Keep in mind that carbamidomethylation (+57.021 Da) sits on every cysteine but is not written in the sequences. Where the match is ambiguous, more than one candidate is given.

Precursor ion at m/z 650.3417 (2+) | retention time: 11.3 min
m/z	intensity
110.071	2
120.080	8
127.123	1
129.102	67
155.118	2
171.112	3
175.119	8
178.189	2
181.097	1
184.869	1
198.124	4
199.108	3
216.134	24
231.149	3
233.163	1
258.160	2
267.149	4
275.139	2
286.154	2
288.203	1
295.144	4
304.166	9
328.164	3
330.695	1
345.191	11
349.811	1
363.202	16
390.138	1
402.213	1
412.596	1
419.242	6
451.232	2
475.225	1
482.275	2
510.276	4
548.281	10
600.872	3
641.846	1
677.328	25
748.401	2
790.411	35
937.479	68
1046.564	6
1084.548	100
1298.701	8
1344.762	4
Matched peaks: 175.119: y1+, 288.203: y2+, 419.242: y3+, 548.281: y4+, 677.328: y5+, 790.411: y6+, 937.479: y7+, 1084.548: y8+, 216.134: b2+, 363.202: b3+, 402.213: y3-NH3+, 198.124: b2-H2O+, 199.108: b2-NH3+, 345.191: b3-H2O+, 267.149: internal FF-CO, 295.144: internal FF, 120.080: immonium F
Putative peptide: SKFFIEEMIR
Chance of being right: 99%
Mass error: -0.3 ppm | Bond coverage: 8 of 9 | Precursor neutral mass: 1298.669 Da | Order taken from the database: S1-K2

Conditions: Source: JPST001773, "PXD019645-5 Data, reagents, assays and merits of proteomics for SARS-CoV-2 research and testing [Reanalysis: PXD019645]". The peptides come from proteins digested with trypsin. Measured on Orbitrap Fusion Lumos.